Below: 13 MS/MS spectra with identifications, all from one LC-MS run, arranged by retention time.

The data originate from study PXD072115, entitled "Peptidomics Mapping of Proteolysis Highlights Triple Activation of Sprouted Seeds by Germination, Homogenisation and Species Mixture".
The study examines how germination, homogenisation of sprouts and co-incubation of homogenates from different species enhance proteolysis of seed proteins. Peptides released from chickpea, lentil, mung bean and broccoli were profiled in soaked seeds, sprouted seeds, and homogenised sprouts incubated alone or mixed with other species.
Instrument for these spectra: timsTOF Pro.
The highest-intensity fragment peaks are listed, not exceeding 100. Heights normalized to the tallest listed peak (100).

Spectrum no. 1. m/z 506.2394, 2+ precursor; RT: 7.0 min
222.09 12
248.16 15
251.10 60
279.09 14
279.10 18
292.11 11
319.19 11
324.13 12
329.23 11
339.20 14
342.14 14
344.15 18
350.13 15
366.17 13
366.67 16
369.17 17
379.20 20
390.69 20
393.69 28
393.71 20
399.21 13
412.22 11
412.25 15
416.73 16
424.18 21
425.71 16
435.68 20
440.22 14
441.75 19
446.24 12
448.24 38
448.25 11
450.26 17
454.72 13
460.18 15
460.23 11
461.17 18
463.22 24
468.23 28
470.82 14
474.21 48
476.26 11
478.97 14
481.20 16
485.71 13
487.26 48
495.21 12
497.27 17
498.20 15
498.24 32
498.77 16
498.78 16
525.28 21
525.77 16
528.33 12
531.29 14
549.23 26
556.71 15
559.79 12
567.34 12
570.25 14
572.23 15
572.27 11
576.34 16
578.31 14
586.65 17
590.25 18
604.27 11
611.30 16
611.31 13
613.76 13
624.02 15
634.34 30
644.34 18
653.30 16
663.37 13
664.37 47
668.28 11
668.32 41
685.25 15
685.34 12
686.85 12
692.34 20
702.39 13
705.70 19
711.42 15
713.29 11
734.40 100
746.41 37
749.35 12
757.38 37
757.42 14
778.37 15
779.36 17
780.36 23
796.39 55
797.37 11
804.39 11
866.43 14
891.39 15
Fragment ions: 248.16: y2, 319.19: y3, 448.24: y4, 611.30: y5, 668.32: y6, 778.37: y7-H2O, 779.36: y7-NH3, 796.39: y7
Best match: SQQGYEATK (probable, 90%)
Modified residues: none; Molecular formula: C42H66N12O17; Monoisotopic mass: 1010.4669 Da; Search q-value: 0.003; Precursor neutral mass: 1010.464 Da

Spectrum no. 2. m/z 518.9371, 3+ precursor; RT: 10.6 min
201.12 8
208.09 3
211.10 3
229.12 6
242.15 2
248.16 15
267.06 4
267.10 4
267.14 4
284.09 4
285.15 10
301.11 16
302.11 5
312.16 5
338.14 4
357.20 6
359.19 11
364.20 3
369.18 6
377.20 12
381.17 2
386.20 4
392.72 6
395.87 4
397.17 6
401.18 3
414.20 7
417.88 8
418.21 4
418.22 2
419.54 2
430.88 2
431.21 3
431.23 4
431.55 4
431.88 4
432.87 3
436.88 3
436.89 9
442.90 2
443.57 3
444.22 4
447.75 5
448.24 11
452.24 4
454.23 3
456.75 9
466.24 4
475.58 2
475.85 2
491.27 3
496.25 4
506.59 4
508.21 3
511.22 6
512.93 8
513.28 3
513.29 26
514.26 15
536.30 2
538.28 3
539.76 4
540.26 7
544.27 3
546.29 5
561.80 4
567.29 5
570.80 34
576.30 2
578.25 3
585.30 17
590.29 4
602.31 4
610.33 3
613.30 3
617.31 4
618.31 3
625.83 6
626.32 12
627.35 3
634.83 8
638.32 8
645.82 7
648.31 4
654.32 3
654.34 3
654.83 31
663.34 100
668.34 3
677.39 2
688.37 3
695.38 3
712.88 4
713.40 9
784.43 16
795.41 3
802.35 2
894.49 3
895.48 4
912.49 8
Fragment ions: 201.12: a2, 211.10: b2-H2O, 229.12: b2, 242.15: internal IQ, 248.16: y2, 285.15: internal VGQ, 301.11: internal GQD, 338.14: internal AHE, 357.20: y6^2+, 359.19: y3-H2O, 377.20: y3, 392.72: y7^2+, 397.17: b4-NH3, 414.20: b4, 447.75: y8-H2O^2+, 448.24: y8-NH3^2+, 456.75: y8^2+, 466.24: internal KAHE, 496.25: y4-H2O, 511.22: b5-H2O, 512.93: precursor-NH3^3+, 513.29: y9^2+, 514.26: y4, 561.80: y10-H2O^2+, 567.29: y5-H2O, 570.80: y10^2+, 585.30: y5, 625.83: y11-H2O^2+, 626.32: y11-NH3^2+, 634.83: y11^2+, 654.34: y12-H2O^2+, 654.83: y12-NH3^2+, 663.34: y12^2+, 695.38: y6-H2O, 712.88: y13^2+, 713.40: y6, 784.43: y7, 912.49: y8
Best match: EVGQDIQAKAHETK with an M+1 precursor (secure, 99%)
Modified residues: none; Molecular formula: C65H108N20O24; Monoisotopic mass: 1552.7845 Da; Precursor neutral mass: 1553.789 Da (M+1 peak)

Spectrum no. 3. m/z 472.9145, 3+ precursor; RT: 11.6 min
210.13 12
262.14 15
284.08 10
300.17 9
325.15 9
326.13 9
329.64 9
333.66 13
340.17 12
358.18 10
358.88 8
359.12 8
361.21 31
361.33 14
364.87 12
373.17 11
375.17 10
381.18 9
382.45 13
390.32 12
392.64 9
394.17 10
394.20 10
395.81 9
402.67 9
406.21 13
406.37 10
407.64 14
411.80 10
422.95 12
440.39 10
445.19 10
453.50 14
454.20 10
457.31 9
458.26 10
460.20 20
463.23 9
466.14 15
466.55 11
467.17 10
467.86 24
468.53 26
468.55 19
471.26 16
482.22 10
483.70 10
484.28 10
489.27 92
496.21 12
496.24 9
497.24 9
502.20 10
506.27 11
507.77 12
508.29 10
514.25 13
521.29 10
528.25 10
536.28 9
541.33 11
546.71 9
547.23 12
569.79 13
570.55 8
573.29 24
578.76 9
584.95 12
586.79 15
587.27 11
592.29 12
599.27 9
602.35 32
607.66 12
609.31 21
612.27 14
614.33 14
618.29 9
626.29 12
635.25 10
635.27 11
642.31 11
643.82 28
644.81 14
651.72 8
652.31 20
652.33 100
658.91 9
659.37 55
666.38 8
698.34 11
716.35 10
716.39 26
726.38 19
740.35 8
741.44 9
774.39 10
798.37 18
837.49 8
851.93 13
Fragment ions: 361.21: y3, 458.26: b4, 460.20: internal SKED, 471.26: y4-H2O, 489.27: y4, 569.79: b11-NH3^2+, 573.29: b5, 602.35: y5, 643.82: y12-NH3^2+, 652.33: y12^2+, 659.37: y6, 716.39: y7, 740.35: b7-H2O, 798.37: b8-NH3
Best match: LSKEDQGGIQVDK (secure, 99%)
Modified residues: none; Molecular formula: C59H101N17O23; Monoisotopic mass: 1415.7256 Da; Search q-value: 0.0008; Precursor neutral mass: 1415.722 Da

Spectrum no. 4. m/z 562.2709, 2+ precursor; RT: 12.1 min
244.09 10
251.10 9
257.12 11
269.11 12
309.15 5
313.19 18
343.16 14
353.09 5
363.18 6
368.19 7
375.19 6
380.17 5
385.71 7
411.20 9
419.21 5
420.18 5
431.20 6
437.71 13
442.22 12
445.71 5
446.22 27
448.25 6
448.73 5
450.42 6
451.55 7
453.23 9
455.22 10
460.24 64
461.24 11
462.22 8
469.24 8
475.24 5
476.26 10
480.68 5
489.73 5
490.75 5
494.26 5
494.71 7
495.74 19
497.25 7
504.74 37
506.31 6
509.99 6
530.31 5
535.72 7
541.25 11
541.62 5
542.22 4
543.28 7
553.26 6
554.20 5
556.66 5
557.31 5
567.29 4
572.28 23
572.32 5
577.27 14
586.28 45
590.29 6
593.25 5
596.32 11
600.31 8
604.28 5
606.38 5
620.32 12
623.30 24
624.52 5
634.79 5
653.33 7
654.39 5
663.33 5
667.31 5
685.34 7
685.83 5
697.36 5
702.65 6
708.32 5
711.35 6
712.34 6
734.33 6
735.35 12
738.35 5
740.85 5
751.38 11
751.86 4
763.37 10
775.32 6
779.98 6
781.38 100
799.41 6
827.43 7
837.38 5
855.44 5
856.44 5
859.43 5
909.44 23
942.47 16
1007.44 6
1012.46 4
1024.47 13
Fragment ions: 251.10: y2-H2O, 269.11: y2, 343.16: b3, 419.21: b8-H2O^2+, 446.22: y8-H2O^2+, 455.22: y8^2+, 497.25: internal DQPR, 553.26: precursor-H2O^2+, 596.32: b5, 600.31: internal PRTTGS, 667.31: y6-NH3, 697.36: b6, 763.37: y7-H2O, 781.38: y7, 855.44: b8, 909.44: y8, 942.47: b9, 1007.44: y9-NH3, 1024.47: y9
Best match: VDQPRTTGSY (secure, 99%)
Modified residues: none; Molecular formula: C47H74N14O18; Monoisotopic mass: 1122.5306 Da; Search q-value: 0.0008; Precursor neutral mass: 1122.527 Da

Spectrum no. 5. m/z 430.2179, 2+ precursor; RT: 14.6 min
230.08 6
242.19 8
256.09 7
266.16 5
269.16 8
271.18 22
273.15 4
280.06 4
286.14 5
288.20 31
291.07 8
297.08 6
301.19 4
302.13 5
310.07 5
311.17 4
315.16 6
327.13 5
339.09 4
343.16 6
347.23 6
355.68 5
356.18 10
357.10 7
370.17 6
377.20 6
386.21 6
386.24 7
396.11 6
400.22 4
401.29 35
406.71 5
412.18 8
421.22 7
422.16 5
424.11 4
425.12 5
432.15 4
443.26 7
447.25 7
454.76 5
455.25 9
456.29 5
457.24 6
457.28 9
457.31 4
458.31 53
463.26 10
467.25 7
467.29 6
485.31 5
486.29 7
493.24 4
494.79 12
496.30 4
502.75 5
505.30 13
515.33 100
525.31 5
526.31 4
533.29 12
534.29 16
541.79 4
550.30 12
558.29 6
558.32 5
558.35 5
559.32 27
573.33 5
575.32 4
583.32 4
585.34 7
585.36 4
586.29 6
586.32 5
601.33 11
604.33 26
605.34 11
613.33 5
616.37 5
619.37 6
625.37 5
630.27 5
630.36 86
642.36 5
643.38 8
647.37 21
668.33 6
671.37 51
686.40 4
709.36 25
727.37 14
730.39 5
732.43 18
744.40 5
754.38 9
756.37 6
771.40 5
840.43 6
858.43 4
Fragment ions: 230.08: b2, 271.18: y2-NH3, 288.20: y2, 343.16: internal DGGI, 401.29: y3, 458.31: y4, 515.33: y5, 613.33: y6-NH3, 630.36: y6, 727.37: y7-NH3, 744.40: y7
Best match: DNDGGIIR (secure, 99%)
Modified residues: none; Molecular formula: C34H58N12O14; Monoisotopic mass: 858.4195 Da; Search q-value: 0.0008; Precursor neutral mass: 858.421 Da

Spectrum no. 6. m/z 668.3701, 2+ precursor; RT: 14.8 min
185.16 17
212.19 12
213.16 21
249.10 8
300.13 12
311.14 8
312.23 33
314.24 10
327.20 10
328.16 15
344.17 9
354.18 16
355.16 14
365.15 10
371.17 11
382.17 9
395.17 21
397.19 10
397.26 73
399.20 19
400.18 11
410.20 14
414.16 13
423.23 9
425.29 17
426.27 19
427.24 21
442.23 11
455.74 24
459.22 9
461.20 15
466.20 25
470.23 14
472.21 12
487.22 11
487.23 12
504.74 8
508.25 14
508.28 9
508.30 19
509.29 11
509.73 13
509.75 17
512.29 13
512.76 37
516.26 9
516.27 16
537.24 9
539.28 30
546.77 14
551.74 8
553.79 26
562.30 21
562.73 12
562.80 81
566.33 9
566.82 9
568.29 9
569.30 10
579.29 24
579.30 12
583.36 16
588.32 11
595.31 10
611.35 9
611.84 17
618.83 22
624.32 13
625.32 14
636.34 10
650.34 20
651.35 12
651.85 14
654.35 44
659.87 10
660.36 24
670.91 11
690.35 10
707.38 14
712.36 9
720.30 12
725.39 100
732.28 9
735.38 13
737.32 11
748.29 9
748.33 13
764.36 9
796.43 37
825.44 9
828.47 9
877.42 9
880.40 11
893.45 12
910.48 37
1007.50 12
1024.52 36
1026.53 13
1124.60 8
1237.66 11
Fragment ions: 185.16: a2, 213.16: b2, 300.13: internal NNA, 312.23: b3, 327.20: internal LVN, 328.16: internal VNN, 371.17: internal NNAA, 395.17: internal EQH, 397.26: y3, 399.20: internal VNNA, 426.27: b4, 455.74: y8^2+, 466.20: internal AEQH, 508.25: internal EQHL, 508.28: y4-NH3, 512.76: y9^2+, 553.79: y10-NH3^2+, 562.30: y10^2+, 583.36: a6, 595.31: b11^2+, 611.35: b6, 618.83: y11^2+, 636.34: y5-H2O, 654.35: y5, 659.87: precursor-NH3^2+, 707.38: y6-H2O, 725.39: y6, 796.43: y7, 893.45: y8-NH3, 910.48: y8, 1007.50: y9-NH3, 1024.52: y9
Best match: VLVNNAAEQHLK (secure, 99%)
Modified residues: none; Molecular formula: C58H98N18O18; Monoisotopic mass: 1334.7306 Da; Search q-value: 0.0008; Precursor neutral mass: 1334.726 Da

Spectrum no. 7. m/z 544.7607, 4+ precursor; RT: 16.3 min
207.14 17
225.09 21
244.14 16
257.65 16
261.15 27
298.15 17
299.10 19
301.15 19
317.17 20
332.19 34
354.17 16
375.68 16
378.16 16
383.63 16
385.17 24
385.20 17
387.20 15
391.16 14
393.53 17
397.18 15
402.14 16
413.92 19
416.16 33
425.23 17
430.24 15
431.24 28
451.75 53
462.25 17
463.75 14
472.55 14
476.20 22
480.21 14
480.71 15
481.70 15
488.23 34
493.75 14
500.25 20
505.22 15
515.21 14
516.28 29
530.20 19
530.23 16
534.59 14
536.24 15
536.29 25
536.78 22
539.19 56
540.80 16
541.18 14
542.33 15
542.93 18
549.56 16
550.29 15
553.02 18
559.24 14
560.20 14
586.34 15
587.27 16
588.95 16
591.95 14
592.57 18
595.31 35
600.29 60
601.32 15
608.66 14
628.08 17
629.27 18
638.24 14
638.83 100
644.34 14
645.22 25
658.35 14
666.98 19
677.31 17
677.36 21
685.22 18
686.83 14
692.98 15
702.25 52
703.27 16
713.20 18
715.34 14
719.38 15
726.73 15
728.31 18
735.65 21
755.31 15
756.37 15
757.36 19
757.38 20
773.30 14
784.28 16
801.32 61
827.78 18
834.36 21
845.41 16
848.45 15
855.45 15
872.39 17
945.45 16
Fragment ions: 257.65: y5-H2O^2+, 261.15: y2, 332.19: y3, 378.16: b3, 451.75: y8^2+, 500.25: internal EVRD, 516.28: y9^2+, 530.20: internal YDHN, 595.31: y11^2+, 600.29: y17^3+, 629.27: b5, 638.83: y12^2+, 677.31: b19^3+, 692.98: y19^3+, 784.28: b7-NH3, 801.32: b7
Best match: VYDHNDGVSTGEVRDISANK (secure, 99%)
Modified residues: none; Molecular formula: C90H142N28O35; Monoisotopic mass: 2175.0192 Da; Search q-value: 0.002; Precursor neutral mass: 2175.014 Da

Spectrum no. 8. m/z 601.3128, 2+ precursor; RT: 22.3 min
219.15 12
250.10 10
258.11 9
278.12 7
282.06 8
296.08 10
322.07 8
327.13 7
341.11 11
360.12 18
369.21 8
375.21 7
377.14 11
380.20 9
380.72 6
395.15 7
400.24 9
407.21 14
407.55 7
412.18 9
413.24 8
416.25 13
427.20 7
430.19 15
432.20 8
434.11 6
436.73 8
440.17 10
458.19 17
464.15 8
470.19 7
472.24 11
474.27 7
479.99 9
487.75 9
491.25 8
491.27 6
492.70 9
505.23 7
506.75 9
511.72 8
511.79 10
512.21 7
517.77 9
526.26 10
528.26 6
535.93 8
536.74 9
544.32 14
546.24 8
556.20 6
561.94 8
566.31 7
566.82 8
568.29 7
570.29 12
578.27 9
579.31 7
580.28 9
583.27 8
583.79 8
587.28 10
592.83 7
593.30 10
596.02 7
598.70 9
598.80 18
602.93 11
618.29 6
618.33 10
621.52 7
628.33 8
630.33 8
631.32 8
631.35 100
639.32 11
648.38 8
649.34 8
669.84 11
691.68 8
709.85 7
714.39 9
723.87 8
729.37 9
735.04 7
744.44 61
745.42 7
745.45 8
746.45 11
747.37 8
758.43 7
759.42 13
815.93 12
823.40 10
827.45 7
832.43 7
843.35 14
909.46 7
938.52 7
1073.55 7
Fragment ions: 341.11: b3-H2O, 440.17: b4-H2O, 458.19: b4, 544.32: y4, 631.35: y5, 744.44: y6
Best match: EDNVISQIQR (probable, 90%)
Modified residues: none; Molecular formula: C49H84N16O19; Monoisotopic mass: 1200.6099 Da; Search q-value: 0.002; Precursor neutral mass: 1200.611 Da

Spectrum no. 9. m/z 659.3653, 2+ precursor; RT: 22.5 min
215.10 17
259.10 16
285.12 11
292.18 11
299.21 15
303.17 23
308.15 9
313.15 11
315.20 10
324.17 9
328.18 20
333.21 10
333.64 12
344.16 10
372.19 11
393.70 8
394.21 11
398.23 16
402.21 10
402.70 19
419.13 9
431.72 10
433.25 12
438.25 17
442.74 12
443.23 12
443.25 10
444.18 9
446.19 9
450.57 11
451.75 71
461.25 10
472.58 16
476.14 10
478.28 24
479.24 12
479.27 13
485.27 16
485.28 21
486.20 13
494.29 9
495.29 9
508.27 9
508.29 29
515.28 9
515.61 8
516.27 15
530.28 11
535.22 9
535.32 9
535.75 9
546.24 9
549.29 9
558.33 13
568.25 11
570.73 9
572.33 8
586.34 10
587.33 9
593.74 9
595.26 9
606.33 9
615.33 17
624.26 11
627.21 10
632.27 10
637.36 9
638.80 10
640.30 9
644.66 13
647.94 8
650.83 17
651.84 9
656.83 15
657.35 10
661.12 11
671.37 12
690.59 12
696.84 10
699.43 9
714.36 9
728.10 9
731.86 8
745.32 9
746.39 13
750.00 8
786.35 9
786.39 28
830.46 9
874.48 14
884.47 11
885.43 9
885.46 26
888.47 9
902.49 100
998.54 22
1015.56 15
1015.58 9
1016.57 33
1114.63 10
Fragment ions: 303.17: y3, 393.70: b8-NH3^2+, 402.21: b8^2+, 442.74: b9-H2O^2+, 443.23: b9-NH3^2+, 451.75: b9^2+, 461.25: b4-NH3, 478.28: b4, 508.29: b10^2+, 606.33: b12-NH3^2+, 671.37: b6-H2O, 746.39: b7, 786.39: b8-NH3, 884.47: b9-H2O, 885.46: b9-NH3, 902.49: b9, 998.54: b10-NH3, 1015.58: b10, 1114.63: b11
Best match: QVLHPNGGVIVNA (secure, 99%)
Modified residues: none; Molecular formula: C58H96N18O17; Monoisotopic mass: 1316.7201 Da; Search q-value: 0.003; Precursor neutral mass: 1316.716 Da

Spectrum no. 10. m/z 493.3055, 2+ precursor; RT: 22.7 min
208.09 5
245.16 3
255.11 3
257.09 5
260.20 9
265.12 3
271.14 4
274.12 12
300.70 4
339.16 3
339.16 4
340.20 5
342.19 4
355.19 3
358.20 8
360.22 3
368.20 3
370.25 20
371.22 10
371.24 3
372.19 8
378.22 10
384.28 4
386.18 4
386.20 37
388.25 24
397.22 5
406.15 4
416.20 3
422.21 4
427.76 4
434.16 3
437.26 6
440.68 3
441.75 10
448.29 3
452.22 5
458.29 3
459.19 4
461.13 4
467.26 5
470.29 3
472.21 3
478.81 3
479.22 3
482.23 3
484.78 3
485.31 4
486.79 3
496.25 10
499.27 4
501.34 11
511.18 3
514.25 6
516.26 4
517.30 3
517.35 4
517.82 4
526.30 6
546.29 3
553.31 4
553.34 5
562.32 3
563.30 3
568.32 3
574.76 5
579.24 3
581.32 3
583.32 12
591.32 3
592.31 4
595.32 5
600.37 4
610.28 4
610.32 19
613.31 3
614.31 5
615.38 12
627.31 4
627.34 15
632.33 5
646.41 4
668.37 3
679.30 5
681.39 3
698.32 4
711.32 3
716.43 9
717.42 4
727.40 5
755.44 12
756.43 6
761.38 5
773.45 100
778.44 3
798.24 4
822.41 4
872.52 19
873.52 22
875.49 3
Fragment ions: 260.20: y2, 370.25: y3-H2O, 371.22: b4, 372.19: internal VGTN, 378.22: y7-H2O^2+, 386.20: internal GTNI, 388.25: y3, 427.76: y8-H2O^2+, 467.26: b5-H2O, 501.34: y4, 581.32: b6-NH3, 615.38: y5, 716.43: y6, 755.44: y7-H2O, 756.43: y7-NH3, 773.45: y7, 872.52: y8
Best match: LVGTNIQLK (secure, 99%)
Modified residues: none; Molecular formula: C44H80N12O13; Monoisotopic mass: 984.5968 Da; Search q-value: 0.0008; Precursor neutral mass: 984.596 Da

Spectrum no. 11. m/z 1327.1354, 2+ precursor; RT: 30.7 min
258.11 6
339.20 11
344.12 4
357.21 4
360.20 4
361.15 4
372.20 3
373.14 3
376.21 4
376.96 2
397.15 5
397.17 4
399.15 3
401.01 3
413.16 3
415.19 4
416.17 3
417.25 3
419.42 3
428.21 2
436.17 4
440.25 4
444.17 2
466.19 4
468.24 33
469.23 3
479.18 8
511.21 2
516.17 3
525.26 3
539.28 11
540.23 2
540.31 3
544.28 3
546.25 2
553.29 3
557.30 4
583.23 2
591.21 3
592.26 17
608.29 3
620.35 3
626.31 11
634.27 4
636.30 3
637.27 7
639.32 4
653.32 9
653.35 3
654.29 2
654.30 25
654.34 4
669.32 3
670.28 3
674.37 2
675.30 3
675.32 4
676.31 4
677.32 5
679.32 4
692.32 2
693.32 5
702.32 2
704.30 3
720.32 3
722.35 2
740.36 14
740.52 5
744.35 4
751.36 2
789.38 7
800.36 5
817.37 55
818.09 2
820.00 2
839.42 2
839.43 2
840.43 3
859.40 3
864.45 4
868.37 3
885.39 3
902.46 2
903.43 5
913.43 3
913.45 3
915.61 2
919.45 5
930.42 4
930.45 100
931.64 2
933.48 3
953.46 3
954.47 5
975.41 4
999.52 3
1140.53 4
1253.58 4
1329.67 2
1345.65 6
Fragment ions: 258.11: internal QE, 339.20: b3, 376.21: y3, 415.19: internal NVSN, 444.17: internal QEGE, 466.19: internal SNYT, 468.24: b4, 479.18: internal EGEY, 525.26: b5, 539.28: y4, 626.31: a6, 636.30: b6-H2O, 637.27: b6-NH3, 653.32: y5, 654.30: b6, 722.35: y6-H2O, 740.36: y6, 789.38: a7, 817.37: b7, 839.43: y7, 902.46: a8, 913.43: b8-NH3, 930.45: b8, 953.46: y8
Best match: PLQEGEYIPTSEGIGENVSNYTQK (secure, 99%)
Modified residues: none; Molecular formula: C115H177N29O43; Monoisotopic mass: 2652.2555 Da; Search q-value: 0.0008; Precursor neutral mass: 2652.256 Da

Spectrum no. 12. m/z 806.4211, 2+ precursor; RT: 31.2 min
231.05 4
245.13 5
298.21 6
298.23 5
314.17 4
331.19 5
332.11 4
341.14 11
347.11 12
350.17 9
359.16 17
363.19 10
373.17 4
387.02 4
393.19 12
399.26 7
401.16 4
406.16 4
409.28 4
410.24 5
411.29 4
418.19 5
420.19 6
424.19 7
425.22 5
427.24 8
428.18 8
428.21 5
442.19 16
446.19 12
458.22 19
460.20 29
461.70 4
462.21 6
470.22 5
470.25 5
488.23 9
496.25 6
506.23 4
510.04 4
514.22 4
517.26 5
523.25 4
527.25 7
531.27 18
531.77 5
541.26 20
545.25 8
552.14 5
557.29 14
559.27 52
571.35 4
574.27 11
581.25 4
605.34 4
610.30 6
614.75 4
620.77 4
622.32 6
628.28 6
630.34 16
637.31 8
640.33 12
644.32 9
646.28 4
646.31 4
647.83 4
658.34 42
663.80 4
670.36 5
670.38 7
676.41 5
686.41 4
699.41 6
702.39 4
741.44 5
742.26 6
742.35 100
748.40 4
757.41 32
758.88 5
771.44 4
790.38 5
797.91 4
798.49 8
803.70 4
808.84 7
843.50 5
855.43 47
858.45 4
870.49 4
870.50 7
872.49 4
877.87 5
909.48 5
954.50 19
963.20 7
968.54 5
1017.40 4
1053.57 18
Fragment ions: 245.13: internal PF, 350.17: y3, 359.16: internal SGDV, 393.19: internal PASH, 411.29: internal VVVI, 428.21: y8^2+, 442.19: b5-H2O, 460.20: b5, 531.27: a6, 541.26: b6-H2O, 559.27: b6, 574.27: y5, 630.34: a7, 637.31: internal PASHPF, 640.33: b7-H2O, 658.34: b7, 742.35: y7, 757.41: b8, 797.91: precursor-NH3^2+, 855.43: y8, 870.49: b9, 954.50: y9, 1053.57: y10
Best match: LSSGDVVVIPASHPFS (probable, 90%)
Modified residues: none; Molecular formula: C73H114N18O23; Monoisotopic mass: 1610.8304 Da; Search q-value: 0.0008; Precursor neutral mass: 1610.828 Da

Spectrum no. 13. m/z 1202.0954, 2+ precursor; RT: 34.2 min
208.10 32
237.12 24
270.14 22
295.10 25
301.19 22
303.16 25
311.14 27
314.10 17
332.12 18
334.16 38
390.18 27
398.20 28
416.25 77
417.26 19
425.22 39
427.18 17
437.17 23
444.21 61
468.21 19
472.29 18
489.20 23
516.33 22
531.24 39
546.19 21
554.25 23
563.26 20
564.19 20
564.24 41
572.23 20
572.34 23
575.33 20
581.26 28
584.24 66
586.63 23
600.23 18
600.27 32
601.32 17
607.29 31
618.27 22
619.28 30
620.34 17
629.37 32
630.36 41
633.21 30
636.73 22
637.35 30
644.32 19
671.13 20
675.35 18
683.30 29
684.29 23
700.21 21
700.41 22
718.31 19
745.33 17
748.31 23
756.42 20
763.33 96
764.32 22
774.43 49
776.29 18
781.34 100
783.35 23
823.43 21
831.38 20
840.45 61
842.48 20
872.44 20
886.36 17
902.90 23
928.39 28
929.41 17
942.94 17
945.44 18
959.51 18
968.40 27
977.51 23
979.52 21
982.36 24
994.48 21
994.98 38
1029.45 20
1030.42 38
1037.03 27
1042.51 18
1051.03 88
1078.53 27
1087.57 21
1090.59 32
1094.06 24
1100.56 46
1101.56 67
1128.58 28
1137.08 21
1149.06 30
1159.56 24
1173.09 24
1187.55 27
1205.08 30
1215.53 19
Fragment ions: 301.19: a3, 303.16: y3, 416.25: y4, 425.22: internal PNGGV, 427.18: b4-NH3, 444.21: b4, 531.24: b5, 572.34: y6, 600.27: b6-H2O, 618.27: b6, 629.37: y7, 763.33: b7-H2O, 764.32: b7-NH3, 781.34: b7, 823.43: y9-NH3, 840.45: y9, 928.39: b8, 977.51: y10, 994.48: b19^2+, 994.98: b19^2+ 13C, 1029.45: b9, 1042.51: b20-NH3^2+, 1051.03: b20^2+, 1090.59: y11, 1100.56: b21^2+, 1149.06: b22-NH3^2+
Best match: SLQDSSYFTGQVLHPNGGVIVNA (secure, 99%)
Modified residues: none; Molecular formula: C106H163N29O35; Monoisotopic mass: 2402.1866 Da; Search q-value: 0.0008; Precursor neutral mass: 2402.176 Da